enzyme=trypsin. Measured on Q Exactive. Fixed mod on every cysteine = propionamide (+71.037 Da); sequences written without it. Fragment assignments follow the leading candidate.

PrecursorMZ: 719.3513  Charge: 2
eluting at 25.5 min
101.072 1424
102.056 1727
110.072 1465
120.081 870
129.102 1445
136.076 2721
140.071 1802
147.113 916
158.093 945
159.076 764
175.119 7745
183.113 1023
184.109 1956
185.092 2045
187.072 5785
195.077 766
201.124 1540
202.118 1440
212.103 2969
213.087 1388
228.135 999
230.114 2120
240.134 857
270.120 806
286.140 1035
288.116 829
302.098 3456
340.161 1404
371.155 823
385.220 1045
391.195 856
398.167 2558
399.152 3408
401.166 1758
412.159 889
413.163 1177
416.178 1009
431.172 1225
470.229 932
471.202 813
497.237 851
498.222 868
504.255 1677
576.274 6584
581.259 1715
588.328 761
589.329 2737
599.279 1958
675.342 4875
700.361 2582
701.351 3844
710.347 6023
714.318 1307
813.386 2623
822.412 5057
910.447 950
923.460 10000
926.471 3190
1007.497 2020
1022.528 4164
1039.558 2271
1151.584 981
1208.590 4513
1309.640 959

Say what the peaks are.
175.119 y1 +R, 391.195 y3 +TD, 576.274 y5 +GQ, 675.342 y6 +V, 822.412 y7 +F, 923.460 y8 +T, 1022.528 y9 +V, 1208.590 y11 +GE, 1309.640 y12 +T, 230.114 b2 +QT, 416.178 b4 +GE, 158.093 y1-NH3, 212.103 b2-H2O, 213.087 b2-NH3, 398.167 b4-H2O, 399.152 b4-NH3, 497.237 b5-H2O, 498.222 b5-NH3, 101.072 a1, 202.118 a2, 710.347 prec-H2O++, 159.076 internal TG, 183.113 internal VT-H2O, 187.072 internal GE, 201.124 internal VT, 286.140 internal GEV, 102.056 immonium E, 120.081 immonium F

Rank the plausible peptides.
QTGEVTFVGQTDR
Match confidence: 0.99

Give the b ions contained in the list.
b2 and b4.

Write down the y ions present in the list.
y1, y3, y5, y6, y7, y8, y9, y11 and y12.

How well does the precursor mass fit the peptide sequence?
A theoretical m/z of 719.3521 puts the error at -1.1 ppm.